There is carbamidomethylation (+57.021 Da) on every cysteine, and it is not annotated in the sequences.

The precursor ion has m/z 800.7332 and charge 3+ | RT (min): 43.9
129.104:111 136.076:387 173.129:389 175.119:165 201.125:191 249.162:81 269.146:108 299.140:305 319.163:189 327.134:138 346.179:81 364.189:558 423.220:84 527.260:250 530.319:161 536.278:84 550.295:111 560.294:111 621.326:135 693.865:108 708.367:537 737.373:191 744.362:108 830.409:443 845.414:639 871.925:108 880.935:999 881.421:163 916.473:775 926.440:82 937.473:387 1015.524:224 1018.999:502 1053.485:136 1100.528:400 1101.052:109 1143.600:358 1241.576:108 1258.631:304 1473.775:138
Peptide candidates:
* SIYYITGESKDQVAHSAFVER | confident, 99%
Formula: C107H162N28O35
Theoretical neutral mass: 2399.1757 Da
Intensity explained: 86%
Observed mass: 2399.178 Da
Stretches of unproven order: S1-I2, G7-E8, F18-E20
What each peak is: 175.119 -> y(1), 550.295 -> y(4), 621.326 -> y(5), 708.367 -> y(6), 845.414 -> y(7), 423.220 -> y(7)^2, 916.473 -> y(8), 1015.524 -> y(9), 1143.600 -> y(10), 1258.631 -> y(11), 693.865 -> y(12)^2, 737.373 -> y(13)^2, 830.409 -> y(15)^2, 880.935 -> y(16)^2, 937.473 -> y(17)^2, 1018.999 -> y(18)^2, 1100.528 -> y(19)^2, 201.125 -> b(2), 364.189 -> b(3), 527.260 -> b(4), 1241.576 -> y(11)-17, 871.925 -> y(16)-18^2, 346.179 -> b(3)-18, 881.421 -> b(16)-18^2, 173.129 -> a(2), 299.140 -> int(YY-28), 327.134 -> int(YY), 136.076 -> Y immonium

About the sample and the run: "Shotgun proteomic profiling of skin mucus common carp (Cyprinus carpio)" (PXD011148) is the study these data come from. Source species: Cyprinus carpio. Protein digestion was performed with trypsin. MS used: TripleTOF 5600.